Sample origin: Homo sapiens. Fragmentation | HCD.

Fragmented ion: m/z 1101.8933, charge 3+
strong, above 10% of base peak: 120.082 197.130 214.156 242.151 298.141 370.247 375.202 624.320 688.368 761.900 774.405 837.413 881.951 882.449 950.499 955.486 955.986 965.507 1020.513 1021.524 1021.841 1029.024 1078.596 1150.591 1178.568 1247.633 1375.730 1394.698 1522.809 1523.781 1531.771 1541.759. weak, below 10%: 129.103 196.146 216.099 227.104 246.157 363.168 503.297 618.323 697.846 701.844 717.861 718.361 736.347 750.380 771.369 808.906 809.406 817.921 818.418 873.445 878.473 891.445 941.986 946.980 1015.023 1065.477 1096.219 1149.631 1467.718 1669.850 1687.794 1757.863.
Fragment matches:
ion	m/z
y_2 +AR	246.157
y_3 +E	375.202
y_6 +FID	750.380
y_7 +S	837.413
y_8 +I	950.499
y_9 +A	1021.524
y_10 +E	1150.591
y_11 +P	1247.633
y_11++	624.320
y_12 +F	1394.698
y_12++	697.846
y_13 +F	1541.759
y_14 +Q	1669.850
y_25++	1467.718
b_3 +KQI	370.247
b_12++	717.861
b_13++ +L	774.405
b_14++ +S	817.921
b_15++ +Q	881.951
b_16++ +F	955.486
b_17++ +F	1029.024
b_14-H2O++	808.906
b_14-NH3++	809.406
b_15-NH3++	873.445
b_16-NH3++	946.980
b_17-NH3++	1020.513
precursor-NH3+++	1096.219
internal QI-CO	214.156
internal SQ	216.099
internal PE	227.104
internal QI	242.151
internal PEA	298.141
internal SQF	363.168
internal PISDHW	736.347
immonium F	120.082
b_12++ 13C	718.361
b_14++ 13C	818.418
b_15++ 13C	882.449
b_16++ 13C	955.986
Candidate: KQIPISDHWSQNLSQFFPEAISFIDEAR
Certainty: 0.99
Modifications: none
Explained intensity: 66%
Cleavages seen: 14 of 27
Measured neutral mass: 3302.658 Da
Residues the ladder does not order: K1-I3, P4-N12, F23-D25, A27-R28